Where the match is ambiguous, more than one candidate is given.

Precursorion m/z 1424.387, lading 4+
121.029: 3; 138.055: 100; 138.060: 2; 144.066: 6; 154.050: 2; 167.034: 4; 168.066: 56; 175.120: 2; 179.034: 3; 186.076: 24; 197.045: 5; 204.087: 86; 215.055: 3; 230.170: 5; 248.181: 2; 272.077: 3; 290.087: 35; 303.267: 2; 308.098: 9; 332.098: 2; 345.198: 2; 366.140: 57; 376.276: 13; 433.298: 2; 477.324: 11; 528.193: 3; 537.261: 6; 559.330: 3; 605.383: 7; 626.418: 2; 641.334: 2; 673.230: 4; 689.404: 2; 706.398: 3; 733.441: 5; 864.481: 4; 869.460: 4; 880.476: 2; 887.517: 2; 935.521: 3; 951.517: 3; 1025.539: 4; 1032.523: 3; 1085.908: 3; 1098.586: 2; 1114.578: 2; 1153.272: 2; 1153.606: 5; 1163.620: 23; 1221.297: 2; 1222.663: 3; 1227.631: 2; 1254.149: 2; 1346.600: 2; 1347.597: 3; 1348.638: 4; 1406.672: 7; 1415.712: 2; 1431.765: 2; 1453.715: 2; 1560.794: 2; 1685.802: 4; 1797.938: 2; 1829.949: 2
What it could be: no peptide assigned

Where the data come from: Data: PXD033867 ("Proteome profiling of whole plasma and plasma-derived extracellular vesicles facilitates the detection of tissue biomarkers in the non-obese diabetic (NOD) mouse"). The sample comes from Mus musculus. Recorded for this sample: strain: NOD; fraction: HiRIEF fraction 02. Enzyme used for proteolysis: trypsin. Peptides were fragmented with HCD and the spectra were recorded on Q Exactive HF.